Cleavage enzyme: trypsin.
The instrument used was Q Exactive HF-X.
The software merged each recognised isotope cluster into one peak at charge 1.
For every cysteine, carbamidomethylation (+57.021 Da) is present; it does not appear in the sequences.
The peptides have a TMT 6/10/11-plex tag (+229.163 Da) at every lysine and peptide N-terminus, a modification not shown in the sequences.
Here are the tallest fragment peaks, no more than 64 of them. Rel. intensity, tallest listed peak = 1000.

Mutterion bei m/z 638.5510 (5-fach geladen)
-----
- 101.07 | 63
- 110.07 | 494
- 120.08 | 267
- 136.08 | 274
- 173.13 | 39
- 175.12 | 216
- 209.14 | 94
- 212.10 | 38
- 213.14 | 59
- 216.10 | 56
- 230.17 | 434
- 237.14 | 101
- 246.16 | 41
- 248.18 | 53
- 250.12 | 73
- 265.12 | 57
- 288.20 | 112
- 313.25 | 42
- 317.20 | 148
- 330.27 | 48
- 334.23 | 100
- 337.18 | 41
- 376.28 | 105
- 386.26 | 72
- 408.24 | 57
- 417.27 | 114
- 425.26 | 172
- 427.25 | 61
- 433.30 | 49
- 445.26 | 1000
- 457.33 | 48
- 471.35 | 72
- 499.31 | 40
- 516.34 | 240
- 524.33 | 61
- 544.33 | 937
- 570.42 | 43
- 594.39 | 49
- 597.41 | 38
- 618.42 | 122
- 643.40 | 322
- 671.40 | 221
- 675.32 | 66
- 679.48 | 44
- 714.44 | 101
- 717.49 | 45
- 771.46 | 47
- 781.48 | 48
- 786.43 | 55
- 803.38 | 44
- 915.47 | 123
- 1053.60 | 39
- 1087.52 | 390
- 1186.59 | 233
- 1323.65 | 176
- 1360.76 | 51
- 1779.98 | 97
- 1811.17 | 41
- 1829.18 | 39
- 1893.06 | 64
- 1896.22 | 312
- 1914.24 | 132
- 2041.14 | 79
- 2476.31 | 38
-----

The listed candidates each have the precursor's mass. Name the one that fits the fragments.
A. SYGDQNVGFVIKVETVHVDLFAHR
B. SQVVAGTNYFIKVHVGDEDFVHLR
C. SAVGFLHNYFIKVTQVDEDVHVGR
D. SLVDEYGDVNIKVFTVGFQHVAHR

Choose B, SQVVAGTNYFIKVHVGDEDFVHLR.

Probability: 99%
Matched peaks:
101.07 Q immonium
110.07 H immonium
120.08 F immonium
136.08 Y immonium
175.12 y1
209.14 int. VH-CO
213.14 y3^2
216.10 int. TN
230.17 cleaved tag
237.14 int. VH
288.20 y2
317.20 b1
408.24 y3-NH3
417.27 a2
425.26 y3
427.25 b2-H2O
445.26 b2
457.33 int. KV
471.35 int. IK
516.34 a3
524.33 y4
544.33 b3
570.42 int. IKV
594.39 int. KVH
618.42 int. FIK
643.40 b4
671.40 y5
714.44 b5
717.49 int. FIKV
771.46 b6
781.48 int. YFIK
786.43 y6
915.47 y7
1087.52 y9
1186.59 y10
1323.65 y11
1779.98 y13
1893.06 y14